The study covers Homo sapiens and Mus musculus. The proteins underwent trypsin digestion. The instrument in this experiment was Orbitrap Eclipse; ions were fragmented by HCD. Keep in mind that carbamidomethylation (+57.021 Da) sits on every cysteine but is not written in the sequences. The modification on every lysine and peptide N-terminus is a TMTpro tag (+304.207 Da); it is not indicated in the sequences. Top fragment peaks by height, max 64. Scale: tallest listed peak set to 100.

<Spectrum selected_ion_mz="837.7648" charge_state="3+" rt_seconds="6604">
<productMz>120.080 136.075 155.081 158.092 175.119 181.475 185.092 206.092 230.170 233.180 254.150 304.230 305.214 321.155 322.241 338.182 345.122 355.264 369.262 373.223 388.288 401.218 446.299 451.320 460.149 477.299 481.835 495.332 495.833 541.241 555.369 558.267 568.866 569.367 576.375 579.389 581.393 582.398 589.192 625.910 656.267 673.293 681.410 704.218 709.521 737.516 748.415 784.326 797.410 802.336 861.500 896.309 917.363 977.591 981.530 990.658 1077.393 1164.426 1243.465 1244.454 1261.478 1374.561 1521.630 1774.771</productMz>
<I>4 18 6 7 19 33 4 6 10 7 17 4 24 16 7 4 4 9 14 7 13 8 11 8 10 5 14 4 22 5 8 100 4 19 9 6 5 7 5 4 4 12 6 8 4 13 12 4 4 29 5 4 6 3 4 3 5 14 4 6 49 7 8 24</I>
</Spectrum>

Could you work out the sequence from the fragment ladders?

The precursor's neutral mass is 2510.273 Da, given m/z 837.7648 and charge 3+.

The y ladder begins at 19.018 (water plus a proton) and is read from the C-terminus:
y1 175.119: +156.101 = R
y2 338.182: +163.063 = Y
y4 558.267: +220.085 = a gap that may be G + Y (this step gives no order)
y5 673.293: +115.026 = D
y6 802.336: +129.043 = E
y7 917.363: +115.027 = D
y8 1077.393: +160.030 = C(+57.02)
y9 1164.426: +87.033 = S
y10 1261.478: +97.052 = P
y11 1374.561: +113.083 = L/I
y12 1521.630: +147.069 = F
y(n) 1774.771: +253.141 = a gap that may be P + R (this step gives no order)
MH+ exceeds the last y ion by 736.51, corresponding to K(+304.21) with the terminal +304.21

b series, reading in from the N-terminus, initial value a proton (1.007):
b1 737.516: +736.509 = K(+304.21) with the terminal +304.21
b(n) 990.658: +253.142 = a gap that may be P + R (this step gives no order)

These steps get as far as K[253.142]FLPSCDED[220.085]YR, leaving the gaps open. Each L may be isoleucine.

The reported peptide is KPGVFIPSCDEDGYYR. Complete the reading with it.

Gap 253.142 -> PGV (253.143)
Gap 220.085 -> GY (220.085)
Its calculated mass is 2510.276 Da, and the precursor gives 2510.273.

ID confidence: almost certain, 99%
Fragment ions: y1 (175.119) | y2 (338.182) | y4 (558.267) | y5 (673.293) | y6 (802.336) | y7 (917.363) | y8 (1077.393) | y9 (1164.426) | y10 (1261.478) | y11 (1374.561) | y12 (1521.630) | y15 (1774.771) | b1 (737.516) | b1++ (369.262) | b3++ (446.299) | b4 (990.658) | b4++ (495.833) | b5++ (569.367) | b6++ (625.910) | y1-NH3 (158.092) | y2-NH3 (321.155) | y4-NH3 (541.241) | y5-NH3 (656.267) | y6-H2O (784.326) | y10-H2O (1243.465) | y10-NH3 (1244.454) | a1 (709.521) | internal PG (155.081) | internal PS (185.092) | internal PGV (254.150) | internal PSC (345.122) | internal PGVF (401.218) | internal PSCD (460.149) | internal PSCDE (589.192) | internal PSCDED (704.218) | F immonium (120.080) | Y immonium (136.075) | tag ion (305.214)